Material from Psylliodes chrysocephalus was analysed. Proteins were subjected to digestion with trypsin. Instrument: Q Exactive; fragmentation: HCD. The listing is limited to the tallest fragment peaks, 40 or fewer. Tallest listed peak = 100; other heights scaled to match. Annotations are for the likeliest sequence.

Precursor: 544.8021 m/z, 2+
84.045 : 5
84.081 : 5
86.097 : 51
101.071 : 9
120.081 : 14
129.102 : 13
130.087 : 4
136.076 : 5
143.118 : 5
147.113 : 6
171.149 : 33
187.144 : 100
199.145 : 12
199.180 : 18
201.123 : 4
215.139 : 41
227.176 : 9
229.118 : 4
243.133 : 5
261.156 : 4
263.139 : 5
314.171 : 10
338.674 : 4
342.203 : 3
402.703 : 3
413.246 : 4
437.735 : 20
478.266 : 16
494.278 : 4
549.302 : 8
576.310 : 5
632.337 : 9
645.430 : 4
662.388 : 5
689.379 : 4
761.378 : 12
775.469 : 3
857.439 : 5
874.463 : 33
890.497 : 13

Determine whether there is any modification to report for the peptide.
No, none.

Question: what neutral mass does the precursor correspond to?
1087.590 Da = 2 × (m/z − 1.00728).

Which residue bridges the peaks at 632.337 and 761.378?
The gap equals 129.041 and corresponds to glutamate (E), which has a residue mass of 129.043.

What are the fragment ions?
147.113 = y1 +K | 261.156 = y2 +N | 632.337 = y5 +ENK | 761.378 = y6 +E | 874.463 = y7 +L | 437.735 = y7^2 | 494.278 = y8^2 +I | 215.139 = b2 +TI | 129.102 = y1-18 | 130.087 = y1-17 | 857.439 = y7-17 | 187.144 = a2 | 199.180 = int IL-28 | 227.176 = int IL | 243.133 = int LE | 84.045 = E-18 immonium | 84.081 = K-17 immonium | 86.097 = L/I immonium

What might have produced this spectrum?
TILEENKNK
Reliability: 99%

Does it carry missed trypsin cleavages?
The number of missed sites is 1: after K7.

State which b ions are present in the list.
b2.

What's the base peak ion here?
The ion a2 gives the peak at m/z 187.144; it corresponds to the first 2 residues (TI), charge 1+, minus CO.

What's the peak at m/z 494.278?
What appears at m/z 494.278 is y8^2, namely the last 8 residues (ILEENKNK), charge 2+.